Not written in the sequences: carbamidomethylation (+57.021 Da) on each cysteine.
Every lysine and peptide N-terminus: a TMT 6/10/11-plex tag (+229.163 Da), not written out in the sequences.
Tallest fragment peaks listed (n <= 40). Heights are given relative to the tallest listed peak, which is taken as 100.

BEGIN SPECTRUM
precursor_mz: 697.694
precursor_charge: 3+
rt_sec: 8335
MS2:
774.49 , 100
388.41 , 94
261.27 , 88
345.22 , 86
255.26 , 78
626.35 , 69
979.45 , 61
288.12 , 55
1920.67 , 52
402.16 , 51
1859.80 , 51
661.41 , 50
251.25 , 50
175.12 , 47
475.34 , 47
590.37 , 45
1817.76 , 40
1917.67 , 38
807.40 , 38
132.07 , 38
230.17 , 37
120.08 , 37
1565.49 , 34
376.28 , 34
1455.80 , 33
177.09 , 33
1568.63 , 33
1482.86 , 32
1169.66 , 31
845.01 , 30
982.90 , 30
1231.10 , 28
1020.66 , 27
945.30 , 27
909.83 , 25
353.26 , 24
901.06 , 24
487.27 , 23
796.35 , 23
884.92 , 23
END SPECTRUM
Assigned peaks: y1 +R at 175.12, y3 +IG at 345.22, y7 at 807.40, y9 +GD at 979.45, b3 +AAD at 487.27, b4-NH3 at 626.35, imm(F) at 120.08, cleaved tag at 230.17
Call: AADRLQEVGDFAEDIGR
How sure: good
PTMs: only the fixed ones | Calculated mass: 2090.0595 Da | Bond coverage: 5 of 16 | Protein: Receptor expression-enhancing protein (MGAL_10B019678, A0A8B6C295) | Residues: 166-182 | Protein's organism: Mytilus galloprovincialis | Observed mass: 2090.060 Da

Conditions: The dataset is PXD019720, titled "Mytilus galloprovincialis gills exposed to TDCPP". Source organism: Mytilus galloprovincialis. Conditions of this sample: run type: fraction series; material: gills; mixed conditions: control, solvent control (acetone) and TDCPP 10 µg/L at 7 and 28 days; extract: high pH reversed-phase peptide fraction; fraction: fraction 2. Peptides were generated by digestion with trypsin. Analysis was carried out on LTQ Orbitrap Elite.